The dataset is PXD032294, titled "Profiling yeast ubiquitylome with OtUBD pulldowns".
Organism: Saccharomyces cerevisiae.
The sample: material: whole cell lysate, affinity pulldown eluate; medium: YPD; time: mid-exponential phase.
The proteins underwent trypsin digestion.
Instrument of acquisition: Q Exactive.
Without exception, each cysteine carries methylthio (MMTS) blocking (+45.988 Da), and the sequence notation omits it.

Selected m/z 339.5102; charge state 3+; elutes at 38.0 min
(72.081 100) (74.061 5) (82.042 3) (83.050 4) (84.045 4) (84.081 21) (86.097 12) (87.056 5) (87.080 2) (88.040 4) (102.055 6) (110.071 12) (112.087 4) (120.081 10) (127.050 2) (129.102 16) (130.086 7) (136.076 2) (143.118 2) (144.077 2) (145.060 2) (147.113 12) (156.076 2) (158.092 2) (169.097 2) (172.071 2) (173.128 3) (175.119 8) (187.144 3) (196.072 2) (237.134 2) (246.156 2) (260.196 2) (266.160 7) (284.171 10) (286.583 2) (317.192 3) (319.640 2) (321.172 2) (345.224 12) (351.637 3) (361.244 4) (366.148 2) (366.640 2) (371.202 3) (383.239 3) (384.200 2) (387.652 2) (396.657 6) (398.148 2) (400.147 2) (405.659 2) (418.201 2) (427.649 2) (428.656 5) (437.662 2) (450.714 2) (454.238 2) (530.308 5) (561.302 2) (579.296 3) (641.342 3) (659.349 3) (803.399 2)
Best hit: VNGSEFVHK (0.99)
Theoretical neutral mass: 1015.5087 Da
Precursor error: +0.1 ppm
Intensity explained: 67%
Bonds covered: 6 of 8
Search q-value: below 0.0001
Source protein: 26S proteasome regulatory subunit 6B homolog (RPT3, P33298)
Observed mass: 1015.509 Da
Stretches of unproven order: V1-N2, G3-S4
Fragment annotation:
| m/z | ion |
|---|---|
| 147.113 | y1 |
| 74.061 | y1^2+ |
| 284.171 | y2 |
| 383.239 | y3 |
| 530.308 | y4 |
| 659.349 | y5 |
| 803.399 | y7 |
| 129.102 | y1-H2O |
| 130.086 | y1-NH3 |
| 266.160 | y2-H2O |
| 641.342 | y5-H2O |
| 321.172 | y5-H2O^2+ |
| 450.714 | y8-NH3^2+ |
| 127.050 | internal GS-H2O |
| 144.077 | internal NG-CO |
| 145.060 | internal GS |
| 172.071 | internal NG |
| 237.134 | internal VH |
| 384.200 | internal FVH |
| 72.081 | immonium V |
| 84.045 | immonium E-H2O |
| 84.081 | immonium K-NH3 |
| 87.056 | immonium N |
| 102.055 | immonium E |
| 110.071 | immonium H |
| 120.081 | immonium F |